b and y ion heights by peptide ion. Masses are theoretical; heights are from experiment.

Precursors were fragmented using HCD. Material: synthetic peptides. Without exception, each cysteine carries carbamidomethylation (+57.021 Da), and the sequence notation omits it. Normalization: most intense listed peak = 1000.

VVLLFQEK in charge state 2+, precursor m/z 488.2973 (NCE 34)
147.113;38 "y1"
199.144;664 "b2"
276.155;91 "y2"
312.228;115 "b3"
404.214;184 "y3"
551.282;652 "y4"
664.366;475 "y5"
777.451;1000 "y6"
876.519;146 "y7"

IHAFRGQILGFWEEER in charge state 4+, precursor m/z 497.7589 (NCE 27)
175.119;123 "y1"
228.131;9 "b6^3+"
251.150;134 "b2"
281.627;20 "y4^2+"
304.162;183 "y2"
322.187;24 "b3"
374.667;107 "y5^2+"
405.722;115 "b7^2+"
433.204;493 "y3"
448.201;11 "y6^2+"
462.264;179 "b8^2+"
476.263;20 "b12^3+"
518.806;134 "b9^2+"
547.317;1000 "b10^2+"
562.247;787 "y4"
620.851;492 "b11^2+"
625.357;14 "b5"
713.891;93 "b12^2+"
748.326;182 "y5"
778.412;26 "b13^2+"
810.437;55 "b7"
923.521;31 "b8"
952.416;26 "y7"
1036.605;18 "b9"
1093.626;160 "b10"
1240.695;37 "b11"

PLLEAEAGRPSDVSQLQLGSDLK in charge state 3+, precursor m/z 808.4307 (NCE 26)
147.113;109 "y1"
211.144;1000 "b2"
260.197;333 "y2"
324.228;368 "b3"
375.224;57 "y3"
453.271;275 "b4"
462.256;31 "y4"
469.259;79 "b9^2+"
519.277;175 "y5"
524.308;126 "b5"
544.801;32 "y10^2+"
618.815;69 "b12^2+"
632.361;120 "y6"
653.350;91 "b6"
668.349;89 "b13^2+"
711.865;45 "b14^2+"
724.388;76 "b7"
743.891;39 "y14^2+"
760.420;111 "y7"
775.894;94 "b15^2+"
781.409;19 "b8"
821.942;36 "y15^2+"
832.436;77 "b16^2+"
850.452;193 "y16^2+"
873.504;102 "y8"
885.971;259 "y17^2+"
896.465;70 "b17^2+"
937.510;62 "b9"
950.492;296 "y18^2+"
953.007;37 "b18^2+"
986.011;482 "y19^2+"
1050.532;516 "y20^2+"
1082.548;49 "b21^2+"
1088.595;49 "y10"
1107.074;890 "y21^2+"
1163.616;219 "y22^2+"
1187.663;48 "y11"
1335.690;28 "b13"
1486.775;48 "y14"

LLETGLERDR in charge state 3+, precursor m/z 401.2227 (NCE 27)
175.119;113 "y1"
223.627;14 "y3^2+"
227.175;64 "b2"
288.148;4 "y4^2+"
290.146;6 "y2"
344.690;3 "y5^2+"
373.201;42 "y6^2+"
423.725;239 "y7^2+"
446.247;6 "y3"
488.246;1000 "y8^2+"
544.788;655 "y9^2+"
575.290;4 "y4"
745.395;5 "y6"
846.443;6 "y7"

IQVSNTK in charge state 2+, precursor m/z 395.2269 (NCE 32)
147.113;310 "y1"
225.121;249 "y4^2+"
242.150;337 "b2"
248.160;339 "y2"
362.203;250 "y3"
428.250;21 "b4"
449.235;719 "y4"
548.304;1000 "y5"
676.362;369 "y6"

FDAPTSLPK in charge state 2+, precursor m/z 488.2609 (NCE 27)
147.113;265 "y1"
244.166;302 "y2"
263.103;1000 "b2"
321.695;153 "y6^2+"
334.140;250 "b3"
357.213;186 "y7^2+"
545.329;133 "y5"
642.382;945 "y6"
713.419;730 "y7"
828.446;410 "y8"

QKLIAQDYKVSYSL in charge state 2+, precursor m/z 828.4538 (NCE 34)
132.102;108 "y1"
219.134;426 "y2"
257.161;264 "b2"
370.245;1000 "b3"
382.197;78 "y3"
483.329;162 "b4"
554.366;64 "b5"
568.298;32 "y5"
696.393;271 "y6"
719.390;45 "b12^2+"
797.452;42 "b7"
859.456;144 "y7"
960.515;91 "b8"
974.483;86 "y8"
1102.542;57 "y9"
1173.579;149 "y10"
1286.663;71 "y11"
1399.747;92 "y12"

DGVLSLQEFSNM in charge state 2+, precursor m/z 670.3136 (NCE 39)
150.058;586 "y1"
173.056;209 "b2"
264.101;294 "y2"
272.124;1000 "b3"
351.133;77 "y3"
385.208;141 "b4"
472.240;146 "b5"
498.202;40 "y4"
585.324;58 "b6"
713.383;31 "b7"
842.425;41 "b8"

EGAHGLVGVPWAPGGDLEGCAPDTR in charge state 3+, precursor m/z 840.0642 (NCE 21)
175.119;8 "y1"
276.167;68 "y2"
391.194;3 "y3"
395.167;4 "b4"
410.719;10 "b9^2+"
453.193;4 "y8^2+"
459.246;70 "b10^2+"
488.246;92 "y4"
509.735;14 "y9^2+"
552.285;78 "b11^2+"
559.283;44 "y5"
565.273;13 "b6"
567.248;3 "y10^2+"
587.804;209 "b12^2+"
595.759;4 "y11^2+"
636.330;15 "b13^2+"
664.341;39 "b7"
664.841;9 "b14^2+"
672.796;1000 "y13^2+"
693.352;10 "b15^2+"
708.315;141 "y14^2+"
719.314;21 "y6"
721.363;22 "b8"
750.865;18 "b16^2+"
776.336;114 "y7"
807.407;32 "b17^2+"
820.431;414 "b9"
849.881;283 "y16^2+"
871.928;41 "b18^2+"
899.415;4 "y17^2+"
900.439;11 "b19^2+"
905.378;68 "y8"
917.484;9 "b10"
927.926;11 "y18^2+"
980.455;22 "b20^2+"
1015.973;29 "b21^2+"
1018.462;29 "y9"
1103.563;61 "b11"
1122.013;3 "b23^2+"
1133.489;13 "y10"
1174.600;317 "b12"
1190.511;13 "y11"
1247.532;26 "y12"
1328.675;3 "b14"
1344.585;283 "y13"
1385.696;3 "b15"
1415.622;21 "y14"
1500.723;3 "b16"
1601.701;3 "y15"
1613.807;3 "b17"

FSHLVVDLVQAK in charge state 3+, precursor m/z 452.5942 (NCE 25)
147.113;73 "y1"
218.150;174 "y2"
223.142;53 "y4^2+"
235.108;9 "b2"
243.129;23 "b4^2+"
279.684;115 "y5^2+"
292.663;90 "b5^2+"
342.197;42 "b6^2+"
346.208;356 "y3"
372.167;216 "b3"
386.732;54 "y7^2+"
399.711;127 "b7^2+"
445.277;897 "y4"
456.253;35 "b8^2+"
485.251;400 "b4"
558.361;511 "y5"
561.338;13 "y10^2+"
584.319;959 "b5"
604.854;61 "y11^2+"
673.388;1000 "y6"
683.388;155 "b6"
772.456;185 "y7"
798.414;388 "b7"
871.525;18 "y8"
911.499;130 "b8"
1010.567;17 "b9"